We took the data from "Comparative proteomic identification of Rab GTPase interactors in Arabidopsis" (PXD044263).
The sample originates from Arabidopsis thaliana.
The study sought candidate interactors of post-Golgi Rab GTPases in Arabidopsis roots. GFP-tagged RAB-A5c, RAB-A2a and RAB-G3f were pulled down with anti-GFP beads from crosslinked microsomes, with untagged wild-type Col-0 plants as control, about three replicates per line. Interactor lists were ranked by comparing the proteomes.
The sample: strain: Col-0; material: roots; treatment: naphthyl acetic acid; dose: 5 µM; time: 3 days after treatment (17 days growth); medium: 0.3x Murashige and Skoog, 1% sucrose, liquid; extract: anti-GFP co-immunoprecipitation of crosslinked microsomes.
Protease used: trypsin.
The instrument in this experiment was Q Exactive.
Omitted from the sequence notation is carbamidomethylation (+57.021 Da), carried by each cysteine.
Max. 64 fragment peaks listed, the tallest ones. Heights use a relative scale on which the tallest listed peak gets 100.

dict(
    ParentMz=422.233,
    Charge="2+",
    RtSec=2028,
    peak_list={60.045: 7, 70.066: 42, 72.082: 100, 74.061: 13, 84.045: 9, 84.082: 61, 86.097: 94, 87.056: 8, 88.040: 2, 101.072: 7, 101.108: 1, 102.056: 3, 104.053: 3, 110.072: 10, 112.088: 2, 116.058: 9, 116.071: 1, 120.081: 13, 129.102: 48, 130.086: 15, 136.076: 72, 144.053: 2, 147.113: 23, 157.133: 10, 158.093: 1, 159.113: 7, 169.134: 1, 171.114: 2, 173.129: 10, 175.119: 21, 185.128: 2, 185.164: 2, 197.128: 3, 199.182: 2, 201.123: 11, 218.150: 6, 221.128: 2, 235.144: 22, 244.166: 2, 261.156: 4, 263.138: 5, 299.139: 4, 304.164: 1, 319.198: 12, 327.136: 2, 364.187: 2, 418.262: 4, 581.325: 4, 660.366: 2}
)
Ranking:
1) VYYVTAK (prob. 0.99)
Elemental formula: C41H62N8O11
Measured neutral mass: 842.451 Da
Annotation: {"Imm-V": 72.082, "Imm-T": 74.061, "Imm-K-NH3": 84.082, "Imm-K": 101.108, "y1-H2O": 129.102, "y1-NH3": 130.086, "Imm-Y": 136.076, "y1": 147.113, "y2-NH3": 201.123, "y2": 218.150, "a2": 235.144, "b2": 263.138, "y3": 319.198, "y6-NH3 2+": 364.187, "y4": 418.262, "y5": 581.325}